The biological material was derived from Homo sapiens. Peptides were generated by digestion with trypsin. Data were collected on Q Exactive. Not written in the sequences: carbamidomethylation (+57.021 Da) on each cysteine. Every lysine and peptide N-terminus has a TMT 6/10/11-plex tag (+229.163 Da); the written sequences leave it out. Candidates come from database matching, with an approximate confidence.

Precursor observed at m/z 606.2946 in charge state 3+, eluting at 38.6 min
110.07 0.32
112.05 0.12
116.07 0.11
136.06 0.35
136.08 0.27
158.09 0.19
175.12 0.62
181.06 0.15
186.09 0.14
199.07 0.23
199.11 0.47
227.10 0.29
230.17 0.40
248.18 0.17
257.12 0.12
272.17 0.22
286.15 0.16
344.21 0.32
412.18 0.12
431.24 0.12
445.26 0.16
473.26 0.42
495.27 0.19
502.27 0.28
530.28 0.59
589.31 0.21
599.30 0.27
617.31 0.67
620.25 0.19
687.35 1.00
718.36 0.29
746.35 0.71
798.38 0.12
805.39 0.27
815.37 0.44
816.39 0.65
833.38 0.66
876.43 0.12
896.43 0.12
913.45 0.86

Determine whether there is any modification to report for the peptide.
No, none.

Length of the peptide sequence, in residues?
15 residues long.

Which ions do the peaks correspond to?
158.09: y1-NH3, 175.12: y1, 186.09: int. GQ, 199.11: int. PE-CO, 227.10: int. PE, 230.17: cleaved tag, 257.12: int. QQ, 286.15: y2-NH3, 344.21: b1, 412.18: int. PEGQ, 431.24: y3, 445.26: a2, 473.26: b2, 502.27: y4, 530.28: b3, 589.31: a4, 599.30: b4-H2O, 617.31: b4, 687.35: y6, 718.36: a5, 746.35: b5, 798.38: y7-H2O, 805.39: a6, 815.37: b6-H2O, 816.39: y7, 833.38: b6, 896.43: y8-NH3, 913.45: y8

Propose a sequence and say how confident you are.
NEGSESAPEGQAQQR
Confidence: very high, 99%

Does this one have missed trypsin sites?
It has none.

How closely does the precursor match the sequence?
m/z calculated: 606.2923. Resulting error: +3.8 ppm.